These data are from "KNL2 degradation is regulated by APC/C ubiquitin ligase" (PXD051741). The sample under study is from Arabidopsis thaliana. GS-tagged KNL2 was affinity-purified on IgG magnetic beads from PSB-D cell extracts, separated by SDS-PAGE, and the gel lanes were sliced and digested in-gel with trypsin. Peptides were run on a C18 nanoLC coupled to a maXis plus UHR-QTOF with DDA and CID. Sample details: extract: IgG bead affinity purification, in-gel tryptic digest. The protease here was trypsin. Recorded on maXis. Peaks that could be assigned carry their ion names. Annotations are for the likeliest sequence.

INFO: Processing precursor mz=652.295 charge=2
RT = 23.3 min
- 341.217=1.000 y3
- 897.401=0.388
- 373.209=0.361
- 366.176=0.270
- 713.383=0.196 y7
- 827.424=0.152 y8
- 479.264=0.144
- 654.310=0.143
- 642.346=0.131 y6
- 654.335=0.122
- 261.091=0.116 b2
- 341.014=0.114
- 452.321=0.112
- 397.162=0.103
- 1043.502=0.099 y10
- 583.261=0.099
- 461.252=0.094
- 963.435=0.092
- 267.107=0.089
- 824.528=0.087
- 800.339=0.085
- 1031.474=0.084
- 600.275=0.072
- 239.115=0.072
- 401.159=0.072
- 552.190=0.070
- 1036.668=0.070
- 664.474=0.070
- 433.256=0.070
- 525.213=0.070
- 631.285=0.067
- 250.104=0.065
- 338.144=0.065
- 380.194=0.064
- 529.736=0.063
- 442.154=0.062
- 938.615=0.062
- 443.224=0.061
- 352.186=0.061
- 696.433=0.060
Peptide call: MEDTNASVDPPK
ID confidence: 0.90
Chemical formula: C53H86N14O22S | Calculated mass: 1302.5762 Da | Share of listed intensity explained: 32% | Bond coverage: 5 of 11 | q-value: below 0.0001 | Measured neutral mass: 1302.575 Da | Residues whose order the peaks leave open: M1-E2, D3-T4, S7-D9, P10-K12